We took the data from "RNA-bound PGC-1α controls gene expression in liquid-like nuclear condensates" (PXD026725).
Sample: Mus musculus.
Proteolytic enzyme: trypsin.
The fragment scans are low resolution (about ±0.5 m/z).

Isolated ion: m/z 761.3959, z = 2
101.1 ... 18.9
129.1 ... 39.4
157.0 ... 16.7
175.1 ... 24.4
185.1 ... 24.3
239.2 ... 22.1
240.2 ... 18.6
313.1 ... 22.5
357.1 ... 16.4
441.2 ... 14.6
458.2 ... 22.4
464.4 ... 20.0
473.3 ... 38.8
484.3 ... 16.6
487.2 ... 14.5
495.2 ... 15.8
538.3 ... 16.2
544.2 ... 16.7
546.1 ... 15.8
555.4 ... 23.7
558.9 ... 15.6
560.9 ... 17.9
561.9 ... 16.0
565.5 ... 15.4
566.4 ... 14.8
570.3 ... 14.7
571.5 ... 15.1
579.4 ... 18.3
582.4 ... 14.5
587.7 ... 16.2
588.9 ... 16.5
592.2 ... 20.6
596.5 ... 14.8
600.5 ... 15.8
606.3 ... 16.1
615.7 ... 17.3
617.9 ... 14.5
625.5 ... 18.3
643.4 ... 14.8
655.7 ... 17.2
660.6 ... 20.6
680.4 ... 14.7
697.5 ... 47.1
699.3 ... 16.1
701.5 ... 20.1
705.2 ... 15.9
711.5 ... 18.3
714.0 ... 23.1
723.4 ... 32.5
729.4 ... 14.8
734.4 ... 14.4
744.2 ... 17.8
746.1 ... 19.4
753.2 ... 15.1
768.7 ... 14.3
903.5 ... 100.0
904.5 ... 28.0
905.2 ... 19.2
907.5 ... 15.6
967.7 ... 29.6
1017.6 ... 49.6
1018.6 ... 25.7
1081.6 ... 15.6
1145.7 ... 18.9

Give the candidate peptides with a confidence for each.
LAQKNPM[Oxidation]YQKER [very high, 99%]

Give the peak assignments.
723.4 y5
175.1 y1
185.1 b2
555.4 b5
313.1 b3
157.0 a2 or y1-H2O
484.3 y7²⁺
538.3 b5-NH3
1081.6 y8
441.2 b4